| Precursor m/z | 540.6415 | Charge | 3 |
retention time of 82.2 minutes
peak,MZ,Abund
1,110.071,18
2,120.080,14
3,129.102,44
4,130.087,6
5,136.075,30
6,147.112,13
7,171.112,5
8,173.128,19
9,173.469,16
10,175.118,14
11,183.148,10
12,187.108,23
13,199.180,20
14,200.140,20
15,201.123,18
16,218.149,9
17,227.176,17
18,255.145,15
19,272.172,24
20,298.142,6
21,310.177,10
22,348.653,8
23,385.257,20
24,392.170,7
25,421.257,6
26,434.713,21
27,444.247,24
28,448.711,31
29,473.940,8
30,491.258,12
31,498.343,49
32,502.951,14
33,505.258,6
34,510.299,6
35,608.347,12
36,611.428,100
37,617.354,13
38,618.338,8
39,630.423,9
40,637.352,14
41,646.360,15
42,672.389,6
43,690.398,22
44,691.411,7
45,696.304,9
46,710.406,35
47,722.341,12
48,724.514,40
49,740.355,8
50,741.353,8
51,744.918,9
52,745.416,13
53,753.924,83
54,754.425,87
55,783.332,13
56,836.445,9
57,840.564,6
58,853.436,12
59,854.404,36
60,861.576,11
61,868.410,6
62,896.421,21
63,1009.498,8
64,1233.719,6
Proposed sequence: ISK[Carboxymethyl]EQDHIIIIPR
Estimated confidence: moderate, 75%
Competing matches: another sequence or form, very weak, 25%
Explained peaks:
y5 611.428
y12(2+)+i 754.425
y12(2+) 753.924
y4 498.343
y6 724.514
y11(2+) 710.406
b7(2+) 448.711
y2 272.172
b7 896.421
internal II-CO 199.180
y3 385.257
a2 173.128
b2 201.123
H immonium 110.071
internal II 227.176
y2-NH3 255.145
y12(3+) 502.951
y1 175.118
y12-NH3(2+) 745.416
y10(2+) 617.354
y10-H2O(2+) 608.347
y7 861.576
y12-H2O(2+) 744.918
b6-H2O 741.353
y11(3+) 473.940
b10(2+) 618.338
b8 1009.498
y10 1233.719
b8(2+) 505.258

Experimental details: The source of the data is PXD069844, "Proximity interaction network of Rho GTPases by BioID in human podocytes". The specimen is from Homo sapiens. The proteins had been digested by trypsin. Acquisition was done on Orbitrap Fusion.